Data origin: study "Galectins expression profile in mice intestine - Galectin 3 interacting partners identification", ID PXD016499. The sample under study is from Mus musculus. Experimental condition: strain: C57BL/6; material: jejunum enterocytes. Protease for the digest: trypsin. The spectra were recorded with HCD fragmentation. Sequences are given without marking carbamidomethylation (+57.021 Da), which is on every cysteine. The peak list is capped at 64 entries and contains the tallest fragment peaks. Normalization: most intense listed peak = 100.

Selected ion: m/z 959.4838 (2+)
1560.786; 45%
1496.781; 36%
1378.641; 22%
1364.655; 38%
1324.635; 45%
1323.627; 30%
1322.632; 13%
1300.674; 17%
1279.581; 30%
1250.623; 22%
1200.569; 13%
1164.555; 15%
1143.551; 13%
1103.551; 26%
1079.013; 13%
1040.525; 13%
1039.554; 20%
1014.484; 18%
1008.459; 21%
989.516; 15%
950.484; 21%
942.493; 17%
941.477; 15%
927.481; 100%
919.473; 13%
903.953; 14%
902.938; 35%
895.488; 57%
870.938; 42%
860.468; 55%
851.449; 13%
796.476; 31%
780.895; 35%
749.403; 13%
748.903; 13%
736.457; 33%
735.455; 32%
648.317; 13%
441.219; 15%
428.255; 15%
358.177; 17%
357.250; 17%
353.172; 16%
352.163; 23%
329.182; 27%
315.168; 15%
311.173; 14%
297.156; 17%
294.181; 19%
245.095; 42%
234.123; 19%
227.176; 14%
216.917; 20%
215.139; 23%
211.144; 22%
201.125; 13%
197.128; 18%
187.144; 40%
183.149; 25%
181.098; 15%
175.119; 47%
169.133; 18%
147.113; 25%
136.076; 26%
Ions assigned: 175.119 is y1 +R | 860.468 is y7 | 989.516 is y8 +E | 1103.551 is y9 +N | 1250.623 is y10 +F | 1364.655 is y11 +N | 1560.786 is y13 +PV | 780.895 is y13 2+ | 902.938 is y15 2+ +PM(+15.99) | 211.144 is b2 +IP | 358.177 is b3 +M(+15.99) | 1039.554 is y9-CH4SO | 1496.781 is y13-CH4SO | 870.938 is y15-CH4SO 2+ | 294.181 is b3-CH4SO | 183.149 is a2 | 927.481 is parent-CH4SO 2+ | 950.484 is parent-H2O 2+ | 311.173 is internal-PVN | 441.219 is internal-PM(+15.99)PV
Best candidate: IPM(+15.99)PVNFNEPLSM(+15.99)LQR 0.99
Elemental formula: C84H136N22O25S2
Calculated mass: 1916.9488 Da
Precursor mass error: +2.2 ppm
Share of listed intensity explained: 41%
Cleavages seen: 9 of 15
Observed mass: 1916.953 Da